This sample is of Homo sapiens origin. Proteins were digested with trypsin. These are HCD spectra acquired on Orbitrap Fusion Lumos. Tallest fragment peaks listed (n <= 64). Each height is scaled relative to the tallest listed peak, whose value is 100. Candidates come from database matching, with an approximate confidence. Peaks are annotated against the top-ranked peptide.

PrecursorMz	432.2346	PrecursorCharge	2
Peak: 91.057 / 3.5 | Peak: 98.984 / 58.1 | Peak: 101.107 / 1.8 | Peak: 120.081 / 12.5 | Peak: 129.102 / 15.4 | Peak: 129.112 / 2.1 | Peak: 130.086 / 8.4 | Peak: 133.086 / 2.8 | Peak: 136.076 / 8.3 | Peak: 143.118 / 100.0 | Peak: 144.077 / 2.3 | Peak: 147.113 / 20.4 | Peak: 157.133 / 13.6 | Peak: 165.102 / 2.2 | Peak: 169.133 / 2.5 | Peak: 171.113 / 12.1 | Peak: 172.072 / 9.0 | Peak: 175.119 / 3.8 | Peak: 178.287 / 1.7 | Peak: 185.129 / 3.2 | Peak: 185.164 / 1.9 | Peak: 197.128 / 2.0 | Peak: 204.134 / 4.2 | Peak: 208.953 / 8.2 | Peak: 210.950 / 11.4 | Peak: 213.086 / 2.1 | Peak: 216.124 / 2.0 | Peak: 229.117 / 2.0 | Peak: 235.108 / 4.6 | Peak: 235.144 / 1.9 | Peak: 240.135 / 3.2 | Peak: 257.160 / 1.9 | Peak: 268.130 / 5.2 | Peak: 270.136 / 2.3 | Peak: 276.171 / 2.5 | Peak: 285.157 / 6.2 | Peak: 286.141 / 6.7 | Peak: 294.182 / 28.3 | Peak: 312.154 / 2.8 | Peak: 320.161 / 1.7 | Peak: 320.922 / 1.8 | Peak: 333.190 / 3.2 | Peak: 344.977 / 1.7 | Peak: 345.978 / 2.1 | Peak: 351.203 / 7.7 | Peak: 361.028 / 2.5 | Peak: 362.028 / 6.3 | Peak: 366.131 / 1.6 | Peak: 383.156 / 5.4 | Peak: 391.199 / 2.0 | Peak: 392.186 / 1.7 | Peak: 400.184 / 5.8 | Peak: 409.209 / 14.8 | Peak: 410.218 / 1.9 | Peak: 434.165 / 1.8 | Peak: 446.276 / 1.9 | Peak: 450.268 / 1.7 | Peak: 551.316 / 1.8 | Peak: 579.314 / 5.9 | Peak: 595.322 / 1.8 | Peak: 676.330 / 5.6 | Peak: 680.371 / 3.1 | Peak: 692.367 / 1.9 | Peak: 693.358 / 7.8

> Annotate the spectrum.
147.113 [y1 +K], 294.182 [y2 +F], 409.209 [y3 +D], 579.314 [y5 +GI], 693.358 [y6 +N], 171.113 [b2 +GI], 285.157 [b3 +N], 129.102 [y1-H2O], 130.086 [y1-NH3], 276.171 [y2-H2O], 391.199 [y3-H2O], 392.186 [y3-NH3], 676.330 [y6-NH3], 268.130 [b3-NH3], 143.118 [a2], 257.160 [a3], 144.077 [internal NG-CO], 172.072 [internal NG], 229.117 [internal ID], 286.141 [internal GID], 400.184 [internal NGID], 101.107 [imm K], 120.081 [imm F]

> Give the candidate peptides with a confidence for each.
GINGIDFK
Posterior probability: 99%
Lower-ranked matches: -

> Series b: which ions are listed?
b2 and b3.

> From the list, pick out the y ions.
y1, y2, y3, y5 and y6.